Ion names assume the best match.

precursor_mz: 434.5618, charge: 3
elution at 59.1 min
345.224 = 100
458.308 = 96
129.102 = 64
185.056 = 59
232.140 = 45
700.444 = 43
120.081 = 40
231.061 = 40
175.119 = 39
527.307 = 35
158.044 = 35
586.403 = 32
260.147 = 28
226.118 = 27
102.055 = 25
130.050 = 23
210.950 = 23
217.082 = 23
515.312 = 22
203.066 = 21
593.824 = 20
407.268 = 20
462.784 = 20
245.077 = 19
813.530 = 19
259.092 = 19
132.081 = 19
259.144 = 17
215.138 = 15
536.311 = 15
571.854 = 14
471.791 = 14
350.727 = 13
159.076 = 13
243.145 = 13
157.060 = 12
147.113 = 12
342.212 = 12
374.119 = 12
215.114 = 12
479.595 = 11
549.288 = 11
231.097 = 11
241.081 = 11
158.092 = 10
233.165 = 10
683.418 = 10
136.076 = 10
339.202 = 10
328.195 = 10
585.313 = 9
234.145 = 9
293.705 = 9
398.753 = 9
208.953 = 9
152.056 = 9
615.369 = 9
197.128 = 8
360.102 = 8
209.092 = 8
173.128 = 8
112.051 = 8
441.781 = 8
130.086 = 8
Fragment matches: 345.224 y3; 458.308 y4; 232.140 y2; 700.444 y6; 231.061 b2; 175.119 y1; 527.307 y9-H2O(2+); 586.403 y5; 102.055 imm. E; 217.082 internal DE-CO; 203.066 a2; 593.824 y10(2+); 407.268 y7(2+); 462.784 y8-H2O(2+); 245.077 internal DE; 813.530 y7; 259.092 internal EE; 536.311 y9(2+); 471.791 y8(2+); 350.727 y6(2+); 243.145 internal NK; 342.212 y6-NH3(2+); 374.119 internal DEE; 215.114 y2-NH3; 231.097 internal EE-CO; 241.081 internal EE-H2O; 158.092 y1-NH3; 683.418 y6-NH3; 328.195 y3-NH3; 585.313 y10-NH3(2+); 293.705 y5(2+); 398.753 y7-NH3(2+); 360.102 b3
Rank 1: N[Deamidated]DEELNKLLGR
Probability correct: 99%
Other contenders: none
Modifications: deamidation on N1
Matched intensity: 59%
Backbone bonds with an ion: 10 of 10
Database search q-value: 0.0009

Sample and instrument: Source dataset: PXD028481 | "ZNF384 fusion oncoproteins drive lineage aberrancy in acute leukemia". This one is from Homo sapiens. Sample conditions: extract: RIME chromatin immunoprecipitation. Enzyme used for proteolysis: trypsin. Which instrument and fragmentation? Q Exactive and HCD.